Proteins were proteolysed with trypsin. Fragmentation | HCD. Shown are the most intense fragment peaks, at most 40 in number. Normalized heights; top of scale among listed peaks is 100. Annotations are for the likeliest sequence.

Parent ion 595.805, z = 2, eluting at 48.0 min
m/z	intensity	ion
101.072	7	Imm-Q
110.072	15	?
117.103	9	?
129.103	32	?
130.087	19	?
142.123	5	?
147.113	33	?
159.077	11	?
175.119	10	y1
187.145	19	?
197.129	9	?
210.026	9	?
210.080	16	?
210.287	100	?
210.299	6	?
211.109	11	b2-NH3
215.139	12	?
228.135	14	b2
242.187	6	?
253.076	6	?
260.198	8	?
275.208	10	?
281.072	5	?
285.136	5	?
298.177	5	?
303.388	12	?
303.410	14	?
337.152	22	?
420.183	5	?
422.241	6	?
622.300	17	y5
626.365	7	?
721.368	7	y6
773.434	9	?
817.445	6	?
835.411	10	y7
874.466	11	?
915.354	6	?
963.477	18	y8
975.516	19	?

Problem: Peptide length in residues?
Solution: Peptide length = 10 residues.

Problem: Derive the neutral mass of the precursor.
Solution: That works out to 1189.595 Da: (m/z − 1.00728) × 2.

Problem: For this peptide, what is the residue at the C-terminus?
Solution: The residue is arginine (R).

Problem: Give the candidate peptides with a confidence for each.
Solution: VQQNVSTMQR
ID confidence: firm, 99%

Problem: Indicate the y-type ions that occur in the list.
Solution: y1, y5, y6, y7 and y8.

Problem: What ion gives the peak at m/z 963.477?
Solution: m/z 963.477, ion y8, the last 8 residues (QNVSTMQR), charge 1+.

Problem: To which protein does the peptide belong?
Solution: LD23667p (Syx7, Q7K0X9), residues 37 to 46.

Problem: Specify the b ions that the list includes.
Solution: b2.